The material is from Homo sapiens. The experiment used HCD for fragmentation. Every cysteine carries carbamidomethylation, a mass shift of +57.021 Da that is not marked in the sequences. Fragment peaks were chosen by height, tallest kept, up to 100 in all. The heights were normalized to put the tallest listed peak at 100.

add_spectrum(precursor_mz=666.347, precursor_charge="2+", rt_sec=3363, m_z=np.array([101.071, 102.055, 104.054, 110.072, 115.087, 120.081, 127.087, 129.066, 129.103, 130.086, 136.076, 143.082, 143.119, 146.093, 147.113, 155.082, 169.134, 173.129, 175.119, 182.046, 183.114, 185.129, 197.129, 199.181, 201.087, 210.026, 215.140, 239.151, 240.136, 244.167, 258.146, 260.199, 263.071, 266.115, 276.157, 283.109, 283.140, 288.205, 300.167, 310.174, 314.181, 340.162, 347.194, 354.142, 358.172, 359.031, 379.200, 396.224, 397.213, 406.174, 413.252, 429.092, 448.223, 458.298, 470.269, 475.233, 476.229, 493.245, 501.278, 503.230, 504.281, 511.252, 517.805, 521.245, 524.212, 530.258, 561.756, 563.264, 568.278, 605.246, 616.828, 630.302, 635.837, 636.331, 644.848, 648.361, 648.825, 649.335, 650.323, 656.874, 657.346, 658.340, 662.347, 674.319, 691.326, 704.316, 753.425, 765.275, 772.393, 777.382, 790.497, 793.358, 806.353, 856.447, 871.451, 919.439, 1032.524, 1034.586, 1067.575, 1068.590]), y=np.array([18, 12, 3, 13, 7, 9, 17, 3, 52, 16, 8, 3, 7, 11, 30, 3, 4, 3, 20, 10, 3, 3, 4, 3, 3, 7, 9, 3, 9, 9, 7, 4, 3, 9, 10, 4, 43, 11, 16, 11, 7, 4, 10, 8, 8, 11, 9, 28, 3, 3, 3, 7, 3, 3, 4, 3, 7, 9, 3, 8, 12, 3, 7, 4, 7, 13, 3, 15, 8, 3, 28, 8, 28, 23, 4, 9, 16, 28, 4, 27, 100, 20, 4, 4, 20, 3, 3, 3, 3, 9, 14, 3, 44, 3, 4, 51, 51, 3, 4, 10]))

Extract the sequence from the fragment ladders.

The precursor, m/z 666.347 with charge state 2+, has neutral mass 1330.679 Da.

Reading from the C-terminal end, the y series starts at water plus a proton (19.018):
y1 147.113: +128.095 = K
y2 276.157: +129.044 = E
y3 347.194: +71.037 = A
y4 476.229: +129.035 = E
y5 563.264: +87.035 = S
y6 691.326: +128.062 = Q
y7 806.353: +115.027 = D
y8 919.439: +113.086 = L/I
y9 1032.524: +113.085 = L/I
Step from the last y ion to MH+: 299.16 = a gap (could be L/I + W, in either order)

The b series goes from the N-terminus, and its starting value is a proton (1.007):
b2 300.167: +299.160 = a gap (could be L/I + W, in either order)
b3 413.252: +113.085 = L/I
b? 856.447: +443.195 = a gap, not read here

These steps get as far as [299.160 Da]LLDQSEAEK, leaving the gaps open. Leu and Ile weigh the same, so both are written L.

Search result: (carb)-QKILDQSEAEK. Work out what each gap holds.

The gap of 299.160 is (carb)-QK, calculated 299.159.
The whole peptide comes to 1330.673 Da, against 1330.679 measured.

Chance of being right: 95%
Marked peaks: 101.071 -> imm. Q, 102.055 -> imm. E, 129.103 -> y1-18, 130.086 -> y1-17, 147.113 -> y1, 258.146 -> y2-18, 276.157 -> y2, 283.140 -> b2-17, 300.167 -> b2, 347.194 -> y3, 396.224 -> b3-17, 413.252 -> b3, 476.229 -> y4, 493.245 -> b8^2+, 563.264 -> y5, 657.346 -> precursor-18^2+, 691.326 -> y6, 806.353 -> y7, 856.447 -> b7, 919.439 -> y8, 1032.524 -> y9